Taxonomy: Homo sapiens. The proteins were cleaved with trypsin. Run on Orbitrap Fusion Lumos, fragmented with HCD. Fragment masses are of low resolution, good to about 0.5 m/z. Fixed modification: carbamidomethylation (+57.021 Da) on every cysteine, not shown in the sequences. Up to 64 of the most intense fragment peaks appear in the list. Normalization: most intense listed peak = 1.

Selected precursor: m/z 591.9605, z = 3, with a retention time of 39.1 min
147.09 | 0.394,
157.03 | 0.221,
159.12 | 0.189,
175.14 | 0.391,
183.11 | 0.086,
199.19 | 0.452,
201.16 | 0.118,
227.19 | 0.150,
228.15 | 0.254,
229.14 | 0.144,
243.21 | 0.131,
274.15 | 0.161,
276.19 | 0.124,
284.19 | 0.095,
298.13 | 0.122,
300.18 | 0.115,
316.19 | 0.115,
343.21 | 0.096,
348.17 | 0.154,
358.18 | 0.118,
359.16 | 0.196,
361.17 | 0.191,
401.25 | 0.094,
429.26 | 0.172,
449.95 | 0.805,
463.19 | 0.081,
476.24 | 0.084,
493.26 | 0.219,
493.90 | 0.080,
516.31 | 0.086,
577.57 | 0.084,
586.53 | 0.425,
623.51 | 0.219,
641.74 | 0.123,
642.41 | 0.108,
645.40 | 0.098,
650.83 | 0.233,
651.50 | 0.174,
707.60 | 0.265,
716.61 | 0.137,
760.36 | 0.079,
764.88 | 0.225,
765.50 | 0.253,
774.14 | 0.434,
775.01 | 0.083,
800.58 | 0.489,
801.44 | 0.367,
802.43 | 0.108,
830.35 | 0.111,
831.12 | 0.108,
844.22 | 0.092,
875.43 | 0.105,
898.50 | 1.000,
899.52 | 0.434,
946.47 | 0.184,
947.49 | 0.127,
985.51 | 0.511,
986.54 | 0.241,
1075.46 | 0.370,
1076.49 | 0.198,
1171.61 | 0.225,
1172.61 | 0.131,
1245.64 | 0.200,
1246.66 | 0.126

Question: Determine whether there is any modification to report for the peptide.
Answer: Negative.

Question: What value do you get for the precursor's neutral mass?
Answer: Computed: 1772.860 Da. Method: (m/z − 1.00728) × 3.

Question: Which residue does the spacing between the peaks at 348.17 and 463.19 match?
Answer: The interval measures 115.02 and matches aspartate (D), residue mass 115.03.

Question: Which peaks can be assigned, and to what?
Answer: 147.09 y1, 348.17 y4, 463.19 y5, 401.25 y8^2, 898.50 y9, 449.95 y9^2, 300.18 y9^3, 985.51 y10, 493.26 y10^2, 1171.61 y11, 586.53 y11^2, 650.83 y12^2, 707.60 y13^2, 764.88 y14^2, 800.58 y15^2, 844.22 y16^2, 175.14 b2, 361.17 b4, 274.15 y3-NH3, 157.03 b2-H2O, 228.15 b3-H2O, 343.21 b4-H2O, 159.12 imm. W, 899.52 y9 isotope, 986.54 y10 isotope, 1172.61 y11 isotope

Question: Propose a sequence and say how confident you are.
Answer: SSADLEWSPPLKDGGSK (0.99)

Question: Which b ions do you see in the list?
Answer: b2 and b4.